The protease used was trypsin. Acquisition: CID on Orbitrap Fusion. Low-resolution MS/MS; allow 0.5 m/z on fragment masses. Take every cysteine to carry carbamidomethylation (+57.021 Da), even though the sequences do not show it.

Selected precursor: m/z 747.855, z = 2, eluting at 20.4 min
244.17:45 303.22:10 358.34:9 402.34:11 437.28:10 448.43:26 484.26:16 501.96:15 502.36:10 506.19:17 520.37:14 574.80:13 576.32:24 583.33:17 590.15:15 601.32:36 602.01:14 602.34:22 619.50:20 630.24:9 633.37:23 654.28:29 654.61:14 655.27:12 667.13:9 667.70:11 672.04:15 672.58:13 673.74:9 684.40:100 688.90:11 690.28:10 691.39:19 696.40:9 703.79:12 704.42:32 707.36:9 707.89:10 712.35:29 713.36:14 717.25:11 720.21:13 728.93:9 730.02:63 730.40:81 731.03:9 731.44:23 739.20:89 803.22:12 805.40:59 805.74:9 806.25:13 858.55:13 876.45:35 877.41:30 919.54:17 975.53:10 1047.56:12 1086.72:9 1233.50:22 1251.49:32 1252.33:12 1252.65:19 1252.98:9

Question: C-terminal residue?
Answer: K = lysine.

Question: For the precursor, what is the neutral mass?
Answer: 1493.695 Da, obtained as 2 × (m/z − 1.00728).

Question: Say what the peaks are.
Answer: y2+ +PK = 244.17, y5+ +QGM(+15.99) = 576.32, y6+ +Q = 704.42, y7+ +T = 805.40, y8+ +A = 876.45, y9+ +V = 975.53, b5+ = 520.37, b7+ +VA = 690.28, b9+ +TQ = 919.54, b10+ +Q = 1047.56, b12+ +GM(+15.99) = 1251.49, b6-H2O+ = 601.32, b12-H2O+ = 1233.50, parent-H2O++ = 739.20, b12+ M+1 = 1252.33

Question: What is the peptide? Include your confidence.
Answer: TTSETVATQQGM(+15.99)PK (confidence 0.99)